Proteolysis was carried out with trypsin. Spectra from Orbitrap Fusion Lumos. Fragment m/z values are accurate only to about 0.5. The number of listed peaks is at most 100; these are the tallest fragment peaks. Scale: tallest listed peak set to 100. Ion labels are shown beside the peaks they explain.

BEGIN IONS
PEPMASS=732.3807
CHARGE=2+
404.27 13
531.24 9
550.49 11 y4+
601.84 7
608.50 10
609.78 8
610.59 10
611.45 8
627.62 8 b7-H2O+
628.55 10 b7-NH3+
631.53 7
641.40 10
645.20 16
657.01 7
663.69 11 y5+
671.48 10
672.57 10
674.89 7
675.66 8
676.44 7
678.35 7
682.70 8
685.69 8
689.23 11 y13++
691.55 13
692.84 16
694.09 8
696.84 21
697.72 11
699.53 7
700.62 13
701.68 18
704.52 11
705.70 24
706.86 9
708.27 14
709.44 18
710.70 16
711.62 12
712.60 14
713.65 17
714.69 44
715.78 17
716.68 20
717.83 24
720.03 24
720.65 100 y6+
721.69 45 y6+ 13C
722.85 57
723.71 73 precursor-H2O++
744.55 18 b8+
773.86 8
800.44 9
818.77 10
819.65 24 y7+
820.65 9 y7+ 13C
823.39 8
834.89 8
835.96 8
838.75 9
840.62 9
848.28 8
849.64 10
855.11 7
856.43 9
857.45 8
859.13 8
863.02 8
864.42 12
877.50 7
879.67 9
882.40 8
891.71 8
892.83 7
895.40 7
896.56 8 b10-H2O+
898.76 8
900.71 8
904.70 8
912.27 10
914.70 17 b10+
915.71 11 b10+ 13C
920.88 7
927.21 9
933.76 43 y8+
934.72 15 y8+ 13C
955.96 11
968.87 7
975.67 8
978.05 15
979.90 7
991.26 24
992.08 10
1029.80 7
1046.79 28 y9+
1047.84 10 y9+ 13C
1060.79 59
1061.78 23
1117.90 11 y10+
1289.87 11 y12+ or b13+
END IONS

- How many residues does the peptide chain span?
  It contains 14 residues.

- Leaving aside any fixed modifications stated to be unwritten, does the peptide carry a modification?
  Yes, as follows: oxidation on M12.

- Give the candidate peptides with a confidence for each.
  SSATALNVGLDM(ox)IR (confidence 99%)